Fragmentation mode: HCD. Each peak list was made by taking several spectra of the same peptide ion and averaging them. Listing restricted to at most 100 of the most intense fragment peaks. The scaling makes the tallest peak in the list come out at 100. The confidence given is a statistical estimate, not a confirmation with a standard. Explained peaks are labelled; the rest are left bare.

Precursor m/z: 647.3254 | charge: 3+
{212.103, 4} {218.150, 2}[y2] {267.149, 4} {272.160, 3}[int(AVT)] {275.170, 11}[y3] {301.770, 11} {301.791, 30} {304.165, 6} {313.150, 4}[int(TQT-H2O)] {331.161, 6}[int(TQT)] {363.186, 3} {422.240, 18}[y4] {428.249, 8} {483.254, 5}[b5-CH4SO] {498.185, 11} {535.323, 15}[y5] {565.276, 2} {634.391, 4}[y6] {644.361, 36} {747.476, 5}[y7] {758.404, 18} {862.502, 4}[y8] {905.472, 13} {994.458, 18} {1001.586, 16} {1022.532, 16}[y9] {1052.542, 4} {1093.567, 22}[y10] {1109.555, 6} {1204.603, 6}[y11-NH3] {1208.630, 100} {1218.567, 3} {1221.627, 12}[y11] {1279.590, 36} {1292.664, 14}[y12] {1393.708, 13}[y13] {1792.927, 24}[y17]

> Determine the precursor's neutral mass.
Neutral mass = 3 × (m/z − 1.00728) = 1938.954 Da.

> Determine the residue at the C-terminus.
Residue: lysine (K).

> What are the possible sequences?
M[Oxidation]AVTQTAQAC[Carbamidomethyl]DLVIFGAK
How sure: confident, 99%